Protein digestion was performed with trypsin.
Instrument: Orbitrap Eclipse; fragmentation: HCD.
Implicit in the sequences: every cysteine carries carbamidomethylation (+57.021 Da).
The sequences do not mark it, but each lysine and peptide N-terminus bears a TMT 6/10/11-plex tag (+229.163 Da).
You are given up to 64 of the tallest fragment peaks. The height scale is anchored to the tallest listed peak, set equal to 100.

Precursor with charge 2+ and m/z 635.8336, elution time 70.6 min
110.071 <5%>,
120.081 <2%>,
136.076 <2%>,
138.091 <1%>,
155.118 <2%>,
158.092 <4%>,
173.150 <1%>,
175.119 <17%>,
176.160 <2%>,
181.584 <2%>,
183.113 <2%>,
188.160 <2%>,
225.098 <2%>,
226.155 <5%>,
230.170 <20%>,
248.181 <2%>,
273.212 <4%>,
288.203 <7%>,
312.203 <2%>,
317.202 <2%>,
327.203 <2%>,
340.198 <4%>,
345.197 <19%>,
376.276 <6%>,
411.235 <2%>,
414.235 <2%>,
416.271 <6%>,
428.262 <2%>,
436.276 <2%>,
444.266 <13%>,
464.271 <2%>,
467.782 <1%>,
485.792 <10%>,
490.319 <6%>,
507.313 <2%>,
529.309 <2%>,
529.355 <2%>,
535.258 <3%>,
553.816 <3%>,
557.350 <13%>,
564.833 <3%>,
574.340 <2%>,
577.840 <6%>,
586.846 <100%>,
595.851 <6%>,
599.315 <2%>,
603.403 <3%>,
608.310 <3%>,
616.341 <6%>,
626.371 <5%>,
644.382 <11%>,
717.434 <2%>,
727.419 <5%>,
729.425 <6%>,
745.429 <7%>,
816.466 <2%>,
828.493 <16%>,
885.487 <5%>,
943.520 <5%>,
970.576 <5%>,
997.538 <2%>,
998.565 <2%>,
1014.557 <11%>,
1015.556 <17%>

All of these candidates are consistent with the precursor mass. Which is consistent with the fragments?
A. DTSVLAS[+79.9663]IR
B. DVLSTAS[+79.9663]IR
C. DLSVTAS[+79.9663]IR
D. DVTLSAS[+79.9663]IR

B, i.e. DVLSTAS[+79.9663]IR.

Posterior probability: 99%
Ions assigned:
* 586.846 = p-H3PO4++
* 230.170 = cleaved tag
* 345.197 = b(1)+
* 175.119 = y(1)+
* 828.493 = y(8)-H3PO4+
* 444.266 = b(2)+
* 557.350 = b(3)+
* 644.382 = b(4)+
* 745.429 = b(5)+
* 288.203 = y(2)+
* 729.425 = y(7)-H3PO4+
* 416.271 = a(2)+
* 616.341 = y(6)-H3PO4+
* 727.419 = b(5)-H2O+
* 626.371 = b(4)-H2O+
* 885.487 = b(7)-H3PO4+
* 158.092 = y(1)-NH3+
* 428.262 = y(4)-H3PO4+
* 816.466 = b(6)+
* 529.309 = y(5)-H3PO4+
* 717.434 = a(5)+
* 998.565 = b(8)-H3PO4+
* 529.355 = a(3)+
* 317.202 = a(1)+